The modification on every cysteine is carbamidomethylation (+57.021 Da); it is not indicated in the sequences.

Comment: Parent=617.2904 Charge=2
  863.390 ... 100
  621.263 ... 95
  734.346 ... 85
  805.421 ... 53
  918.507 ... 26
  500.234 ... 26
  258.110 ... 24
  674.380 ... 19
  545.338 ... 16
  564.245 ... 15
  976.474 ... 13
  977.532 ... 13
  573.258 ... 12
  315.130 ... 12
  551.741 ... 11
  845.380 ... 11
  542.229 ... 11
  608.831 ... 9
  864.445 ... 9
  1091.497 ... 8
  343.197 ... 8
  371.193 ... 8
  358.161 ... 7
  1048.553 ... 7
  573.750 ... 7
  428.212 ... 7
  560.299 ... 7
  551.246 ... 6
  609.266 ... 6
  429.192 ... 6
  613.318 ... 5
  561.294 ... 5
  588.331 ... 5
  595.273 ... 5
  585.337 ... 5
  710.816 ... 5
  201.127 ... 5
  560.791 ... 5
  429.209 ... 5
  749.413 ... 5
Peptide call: AADIEIGEMER (prob. 99%)
Theoretical neutral mass: 1232.5707 Da; Precursor error: -3.6 ppm; Intensity explained: 61%; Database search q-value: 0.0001; Protein: Biopolymer transport protein ExbB (BB050_02062, A0A1G5KRN2); Neutral mass: 1232.566 Da
Fragment ions:
258.110: b3
343.197: a4
358.161: internal DIE
371.193: b4
500.234: b5
564.245: y4
573.258: y10-17^2+
613.318: b6
621.263: y5
734.346: y6
845.380: y7-18
863.390: y7
976.474: y8
1091.497: y9

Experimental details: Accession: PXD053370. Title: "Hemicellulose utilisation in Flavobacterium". Species sampled: Flavobacterium sp. F52. Recorded for this sample: material: whole cells; medium: minimal A medium with glucose. Digestion protease: trypsin. Instrument | Orbitrap Fusion.